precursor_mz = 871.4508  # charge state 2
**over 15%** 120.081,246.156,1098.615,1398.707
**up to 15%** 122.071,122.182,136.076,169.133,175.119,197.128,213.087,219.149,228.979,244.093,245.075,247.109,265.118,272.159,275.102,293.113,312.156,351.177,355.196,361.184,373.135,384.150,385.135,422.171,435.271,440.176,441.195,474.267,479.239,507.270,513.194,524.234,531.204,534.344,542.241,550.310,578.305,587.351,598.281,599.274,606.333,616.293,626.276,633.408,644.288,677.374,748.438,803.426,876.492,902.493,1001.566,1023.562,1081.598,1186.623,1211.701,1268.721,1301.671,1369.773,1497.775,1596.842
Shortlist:
1) AGDETGLPVVSEILDAR: firm, 99%
Modified residues: none | Calculated monoisotopic mass: 1740.8894 Da | Mass error: -1.3 ppm | Intensity explained: 55% | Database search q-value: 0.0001 | Neutral mass: 1740.887 Da | Order taken from the database: A1-D3, S11-E12
Peaks accounted for:
169.133,internal-PV-CO
175.119,y(1)
197.128,internal-PV
244.093,b(3)
245.075,internal-DE
246.156,y(2)
272.159,internal-TGL
361.184,y(3)
373.135,b(4)
474.267,y(4)
513.194,b(6)-H2O
531.204,b(6)
587.351,y(5)
616.293,a(7)
626.276,b(7)-H2O
644.288,b(7)
803.426,y(7)
902.493,y(8)
1001.566,y(9)
1081.598,y(10)-NH3
1098.615,y(10)
1211.701,y(11)
1268.721,y(12)
1369.773,y(13)

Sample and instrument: Experimental condition: organism: Metallosphaera javensis; material: whole cells; treatment: none (host monoculture). Enzyme used for proteolysis: trypsin. Note that the data were acquired on Orbitrap Exploris 480 with HCD fragmentation.